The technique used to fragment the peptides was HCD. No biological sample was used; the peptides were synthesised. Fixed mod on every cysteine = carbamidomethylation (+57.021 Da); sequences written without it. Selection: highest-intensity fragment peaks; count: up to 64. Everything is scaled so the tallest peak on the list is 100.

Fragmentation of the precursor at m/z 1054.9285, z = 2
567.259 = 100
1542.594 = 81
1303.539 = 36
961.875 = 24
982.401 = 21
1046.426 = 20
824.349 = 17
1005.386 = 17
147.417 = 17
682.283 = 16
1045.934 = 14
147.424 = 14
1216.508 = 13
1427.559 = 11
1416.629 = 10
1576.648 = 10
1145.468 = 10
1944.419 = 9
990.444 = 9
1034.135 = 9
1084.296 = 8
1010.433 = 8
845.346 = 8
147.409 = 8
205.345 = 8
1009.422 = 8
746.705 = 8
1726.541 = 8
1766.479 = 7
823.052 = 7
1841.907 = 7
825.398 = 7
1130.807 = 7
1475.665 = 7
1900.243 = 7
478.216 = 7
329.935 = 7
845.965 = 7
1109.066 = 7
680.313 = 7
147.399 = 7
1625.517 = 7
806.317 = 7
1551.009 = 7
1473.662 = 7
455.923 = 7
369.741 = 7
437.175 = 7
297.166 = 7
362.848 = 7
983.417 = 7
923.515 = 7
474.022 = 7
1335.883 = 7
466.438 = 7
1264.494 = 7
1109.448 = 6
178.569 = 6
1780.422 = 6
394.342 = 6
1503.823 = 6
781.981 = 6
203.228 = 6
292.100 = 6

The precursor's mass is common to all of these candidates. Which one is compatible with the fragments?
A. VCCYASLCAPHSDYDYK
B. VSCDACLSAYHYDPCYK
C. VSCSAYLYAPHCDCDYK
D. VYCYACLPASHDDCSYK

Option B.

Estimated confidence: 99%
Annotated peaks:
567.259 y4
682.283 y5
845.346 y6
982.401 y7
1145.468 y8
1216.508 y9
1303.539 y10
1416.629 y11
1576.648 y12
824.349 y13 2+
961.875 y15 2+
1005.386 y16 2+
806.317 b7
1264.494 b11
1427.559 b12
1542.594 b13
1109.448 b10-H2O
1045.934 p-H2O 2+
1046.426 p-NH3 2+